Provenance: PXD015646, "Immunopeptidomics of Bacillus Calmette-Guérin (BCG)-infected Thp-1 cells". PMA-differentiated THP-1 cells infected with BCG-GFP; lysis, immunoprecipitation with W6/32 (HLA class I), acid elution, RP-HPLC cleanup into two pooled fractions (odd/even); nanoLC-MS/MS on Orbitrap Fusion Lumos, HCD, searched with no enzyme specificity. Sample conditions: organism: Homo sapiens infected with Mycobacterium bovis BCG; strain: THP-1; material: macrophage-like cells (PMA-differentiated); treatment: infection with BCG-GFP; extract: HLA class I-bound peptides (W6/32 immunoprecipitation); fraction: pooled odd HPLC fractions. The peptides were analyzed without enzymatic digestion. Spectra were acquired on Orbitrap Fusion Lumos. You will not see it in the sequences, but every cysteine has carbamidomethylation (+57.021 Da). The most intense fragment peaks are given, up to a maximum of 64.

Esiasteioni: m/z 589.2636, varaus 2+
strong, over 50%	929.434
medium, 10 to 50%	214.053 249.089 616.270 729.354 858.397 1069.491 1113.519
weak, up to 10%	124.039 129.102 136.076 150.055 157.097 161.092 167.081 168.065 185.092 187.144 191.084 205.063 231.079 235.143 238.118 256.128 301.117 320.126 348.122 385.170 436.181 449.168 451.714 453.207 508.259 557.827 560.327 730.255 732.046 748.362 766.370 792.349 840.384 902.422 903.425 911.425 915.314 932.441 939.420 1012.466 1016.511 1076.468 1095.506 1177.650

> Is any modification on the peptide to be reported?
Yes. Modification list: oxidation on M2.

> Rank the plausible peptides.
  TM(ox)AEIYRDY | confident

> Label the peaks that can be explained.
453.207 is y3, 616.270 is y4, 729.354 is y5, 858.397 is y6, 929.434 is y7, 1076.468 is y8, 249.089 is b2, 320.126 is b3, 449.168 is b4, 436.181 is y3-NH3, 840.384 is y6-H2O, 911.425 is y7-H2O, 1012.466 is y8-CH4SO, 185.092 is b2-CH4SO, 231.079 is b2-H2O, 256.128 is b3-CH4SO, 385.170 is b4-CH4SO, 932.441 is b8-CH4SO, 348.122 is internal-M(ox)AE, 136.076 is immonium Y

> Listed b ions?
b2, b3 and b4.